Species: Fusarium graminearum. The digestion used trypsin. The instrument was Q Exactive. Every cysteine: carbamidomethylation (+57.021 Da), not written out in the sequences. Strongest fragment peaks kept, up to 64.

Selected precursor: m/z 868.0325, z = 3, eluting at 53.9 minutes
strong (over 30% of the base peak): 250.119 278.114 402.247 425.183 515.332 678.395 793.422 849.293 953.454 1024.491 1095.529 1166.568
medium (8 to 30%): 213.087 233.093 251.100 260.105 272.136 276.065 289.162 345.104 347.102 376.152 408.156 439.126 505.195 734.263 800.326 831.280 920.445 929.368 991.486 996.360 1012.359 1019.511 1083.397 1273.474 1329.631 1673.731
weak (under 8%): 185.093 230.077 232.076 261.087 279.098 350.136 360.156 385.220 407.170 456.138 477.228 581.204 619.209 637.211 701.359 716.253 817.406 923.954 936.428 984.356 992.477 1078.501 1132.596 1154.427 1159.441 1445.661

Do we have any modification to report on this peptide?
No.

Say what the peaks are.
y2 +NR	289.162
y3 +L	402.247
y4 +I	515.332
y5 +Y	678.395
y6 +D	793.422
y7 +C	953.454
y7²⁺	477.228
y8 +A	1024.491
y9 +A	1095.529
y10 +A	1166.568
y11 +Y	1329.631
y15	1673.731
b2 +NY	278.114
b3 +F	425.183
b6 +PDY	800.326
b7 +E	929.368
b11	1273.474
y2-NH3	272.136
y3-NH3	385.220
y7-NH3	936.428
y9-NH3	1078.501
b2-H2O	260.105
b2-NH3	261.087
b3-H2O	407.170
b3-NH3	408.156
a2	250.119
internal PD-CO	185.093
internal PD	213.087
internal GGD	230.077
internal AC	232.076
internal CD	276.065
internal DY	279.098
internal GGDD	345.104
internal ACD	347.102
internal YEG	350.136
internal FPD	360.156
internal PDY	376.152
internal CDY	439.126
internal PDYE	505.195

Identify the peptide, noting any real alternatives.
NYFPDYEGGDDYAAACDYILNR, 99%

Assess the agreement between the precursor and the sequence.
Expected m/z 868.0324; deviation +0.1 ppm.

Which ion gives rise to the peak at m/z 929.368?
For m/z 929.368, the assignment is b7: the first 7 residues (NYFPDYE), charge 1+.